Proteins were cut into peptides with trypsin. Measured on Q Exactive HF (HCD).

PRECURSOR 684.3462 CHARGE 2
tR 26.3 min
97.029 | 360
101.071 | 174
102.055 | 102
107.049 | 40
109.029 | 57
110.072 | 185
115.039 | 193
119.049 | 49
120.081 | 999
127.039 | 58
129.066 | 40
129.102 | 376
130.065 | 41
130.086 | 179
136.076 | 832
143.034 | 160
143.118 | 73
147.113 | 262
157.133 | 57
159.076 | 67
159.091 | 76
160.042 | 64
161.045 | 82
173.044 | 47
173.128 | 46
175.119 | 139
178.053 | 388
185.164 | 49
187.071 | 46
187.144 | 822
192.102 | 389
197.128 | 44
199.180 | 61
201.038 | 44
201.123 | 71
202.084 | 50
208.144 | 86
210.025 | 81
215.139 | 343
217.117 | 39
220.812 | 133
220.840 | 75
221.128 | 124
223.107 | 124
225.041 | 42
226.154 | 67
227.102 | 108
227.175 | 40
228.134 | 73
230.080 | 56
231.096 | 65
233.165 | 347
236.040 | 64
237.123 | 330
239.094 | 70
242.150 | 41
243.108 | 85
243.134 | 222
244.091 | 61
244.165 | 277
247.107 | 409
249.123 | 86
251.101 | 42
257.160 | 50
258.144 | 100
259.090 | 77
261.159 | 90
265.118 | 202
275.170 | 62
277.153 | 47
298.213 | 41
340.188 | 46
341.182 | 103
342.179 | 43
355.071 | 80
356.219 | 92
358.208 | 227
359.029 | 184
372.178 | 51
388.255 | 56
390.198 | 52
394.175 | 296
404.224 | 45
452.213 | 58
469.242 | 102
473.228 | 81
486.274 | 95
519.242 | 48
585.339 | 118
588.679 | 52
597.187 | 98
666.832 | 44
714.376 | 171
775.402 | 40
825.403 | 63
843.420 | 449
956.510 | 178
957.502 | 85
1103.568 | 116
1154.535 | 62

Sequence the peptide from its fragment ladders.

The precursor m/z of 684.3462 at charge 2+ translates to a neutral mass of 1366.678 Da.

The y series is read from the C-terminus and starts from water plus a proton (19.018):
y1 147.113: +128.095 = K
y2 244.165: +97.052 = P
y3 358.208: +114.043 = N
y5 585.339: +227.131 = a gap (could be A + R, or L/I + N, or Q + V, in either order)
y6 714.376: +129.037 = E
y7 843.420: +129.044 = E
y8 956.510: +113.090 = L/I
y9 1103.568: +147.058 = F
Gap from the last y ion to MH+: 264.12 = a gap (could be T + Y, in either order)

Together the steps give <gap 264.12>FLEE<gap 227.131>NPK, with each open stretch written as its mass. Any L could be I.

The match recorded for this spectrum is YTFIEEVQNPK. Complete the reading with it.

The gap of 264.12 is YT, calculated 264.111.
The gap of 227.131 is VQ, calculated 227.127.
Total: 1366.677 Da calculated, 1366.678 Da from the precursor.

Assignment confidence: 0.99
Fragment matches: 147.113 = y1, 244.165 = y2, 358.208 = y3, 585.339 = y5, 714.376 = y6, 843.420 = y7, 956.510 = y8, 1103.568 = y9, 265.118 = b2, 129.102 = y1-H2O, 130.086 = y1-NH3, 226.154 = y2-H2O, 341.182 = y3-NH3, 469.242 = y4-NH3, 825.403 = y7-H2O, 247.107 = b2-H2O, 394.175 = b3-H2O, 237.123 = a2, 342.179 = int(VQN), 372.178 = int(IEE), 519.242 = int(FIEE), 101.071 = Imm-Q, 102.055 = Imm-E, 120.081 = Imm-F, 136.076 = Imm-Y